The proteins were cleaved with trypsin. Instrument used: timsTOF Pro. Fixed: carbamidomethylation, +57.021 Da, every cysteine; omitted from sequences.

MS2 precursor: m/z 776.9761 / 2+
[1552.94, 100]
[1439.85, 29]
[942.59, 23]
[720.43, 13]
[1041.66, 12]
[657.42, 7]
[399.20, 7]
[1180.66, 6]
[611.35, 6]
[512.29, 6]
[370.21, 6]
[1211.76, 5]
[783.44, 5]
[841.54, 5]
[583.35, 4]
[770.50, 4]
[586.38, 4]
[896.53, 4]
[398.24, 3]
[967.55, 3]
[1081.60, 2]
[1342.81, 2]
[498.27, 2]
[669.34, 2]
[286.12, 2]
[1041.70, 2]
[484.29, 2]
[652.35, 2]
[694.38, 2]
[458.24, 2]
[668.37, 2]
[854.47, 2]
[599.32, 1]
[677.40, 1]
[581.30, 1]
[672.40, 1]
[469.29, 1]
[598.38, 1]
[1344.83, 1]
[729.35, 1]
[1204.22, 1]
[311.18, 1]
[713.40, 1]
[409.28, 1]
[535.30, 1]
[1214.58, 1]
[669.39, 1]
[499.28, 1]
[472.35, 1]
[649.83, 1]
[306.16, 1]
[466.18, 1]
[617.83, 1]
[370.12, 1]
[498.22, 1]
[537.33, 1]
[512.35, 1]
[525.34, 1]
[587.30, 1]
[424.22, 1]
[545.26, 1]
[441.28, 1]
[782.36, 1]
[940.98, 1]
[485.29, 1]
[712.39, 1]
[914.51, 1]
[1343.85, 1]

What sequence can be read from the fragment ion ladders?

Converting the precursor at m/z 776.9761 (2+) to neutral mass gives 1551.938 Da.

The y-ion series, read from the C-terminus, with a start of 19.018 (water plus a proton):
y ion 472.35: +453.33 = an unread stretch
y ion 586.38: +114.03 = N
y ion 657.42: +71.04 = A
y ion 770.50: +113.08 = L/I
y ion 841.54: +71.04 = A
y ion 942.59: +101.05 = T
y ion 1041.66: +99.07 = V
y ion 1211.76: +170.10 = a gap that could be A + V, or G + L/I
y ion 1342.81: +131.05 = M
y ion 1439.85: +97.04 = P
Interval from the last y ion to the full peptide (MH+): 113.09 = L/I

The b series goes from the N-terminus, and its starting value is a proton (1.007):
b ion 399.20: +398.19 = an unread stretch
b ion 512.29: +113.09 = L/I
b ion 611.35: +99.06 = V
b ion 712.39: +101.04 = T
b ion 783.44: +71.05 = A
b ion 896.53: +113.09 = L/I
b ion 967.55: +71.02 = A
b ion 1081.60: +114.05 = N
b ion 1180.66: +99.06 = V
Spacing between the final b ion and MH+ minus water: 354.27 = an unread stretch

The complement of y 1211.76 lies 57.01 from b 399.20: G

Combined: LPMGLVTALANV[354.27 Da]. These steps give only the mass of each gap. Each L may be isoleucine.

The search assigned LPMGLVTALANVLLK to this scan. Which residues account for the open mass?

- LLK: calculated 354.263, observed 354.27
Calculated mass 1551.942 Da; observed 1551.938 Da.

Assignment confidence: confident, 99%
Ion assignments: 286.12 is PMG internal; 370.21 is ALAN internal; 398.24 is LANV internal; 399.20 is b4; 472.35 is y4; 484.29 is a5; 498.27 is PMGLV internal; 512.29 is b5; 586.38 is y5; 599.32 is PMGLVT internal; 611.35 is b6; 657.42 is y6; 694.38 is b7-18; 712.39 is b7; 720.43 is y14^2+; 770.50 is y7; 783.44 is b8; 841.54 is y8; 896.53 is b9; 942.59 is y9; 967.55 is b10; 1041.66 is y10; 1081.60 is b11; 1180.66 is b12; 1211.76 is y12; 1342.81 is y13; 1439.85 is y14; 1552.94 is precursor